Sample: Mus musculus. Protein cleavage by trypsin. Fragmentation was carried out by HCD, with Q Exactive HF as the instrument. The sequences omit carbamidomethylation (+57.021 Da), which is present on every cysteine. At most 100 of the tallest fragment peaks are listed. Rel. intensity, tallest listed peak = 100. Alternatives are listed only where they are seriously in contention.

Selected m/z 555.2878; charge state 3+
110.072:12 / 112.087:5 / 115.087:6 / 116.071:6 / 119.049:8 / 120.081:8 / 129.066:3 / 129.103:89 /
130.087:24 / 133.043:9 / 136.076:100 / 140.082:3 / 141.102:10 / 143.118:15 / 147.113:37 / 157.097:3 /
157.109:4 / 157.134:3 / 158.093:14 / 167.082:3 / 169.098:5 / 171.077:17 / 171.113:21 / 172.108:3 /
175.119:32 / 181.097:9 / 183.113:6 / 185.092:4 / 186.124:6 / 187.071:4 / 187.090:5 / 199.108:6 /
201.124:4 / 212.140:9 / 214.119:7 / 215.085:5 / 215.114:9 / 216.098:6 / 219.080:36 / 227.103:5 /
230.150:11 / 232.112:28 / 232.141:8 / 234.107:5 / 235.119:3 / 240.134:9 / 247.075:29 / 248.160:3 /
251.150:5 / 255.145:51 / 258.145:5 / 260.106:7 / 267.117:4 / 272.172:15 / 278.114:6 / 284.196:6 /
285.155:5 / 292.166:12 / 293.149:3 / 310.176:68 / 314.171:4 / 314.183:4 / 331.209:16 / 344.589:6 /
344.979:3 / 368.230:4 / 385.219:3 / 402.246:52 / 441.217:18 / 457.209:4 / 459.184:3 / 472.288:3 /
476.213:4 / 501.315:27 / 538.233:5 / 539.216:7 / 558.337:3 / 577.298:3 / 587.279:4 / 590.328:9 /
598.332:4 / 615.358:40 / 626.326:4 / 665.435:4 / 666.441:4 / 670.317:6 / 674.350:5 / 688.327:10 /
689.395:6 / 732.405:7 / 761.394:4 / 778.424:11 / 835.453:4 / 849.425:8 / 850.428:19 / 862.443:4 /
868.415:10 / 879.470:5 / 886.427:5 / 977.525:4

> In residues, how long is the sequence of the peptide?
Number of residues: 16.

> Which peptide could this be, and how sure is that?
TKSQGGEPTYNVAVGR, near certain

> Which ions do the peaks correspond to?
175.119,y1
232.141,y2
331.209,y3
402.246,y4
501.315,y5
615.358,y6
778.424,y7
879.470,y8
230.150,b2
688.327,b7
886.427,b9
157.109,y1-18
158.093,y1-17
215.114,y2-17
314.183,y3-17
385.219,y4-17
598.332,y6-17
761.394,y7-17
862.443,y8-17
212.140,b2-18
214.119,b4-18^2
670.317,b7-18
868.415,b9-18
285.155,int. NVA
476.213,int. PTYN
112.087,immonium R-17
136.076,immonium Y

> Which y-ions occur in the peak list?
y1, y2, y3, y4, y5, y6, y7 and y8.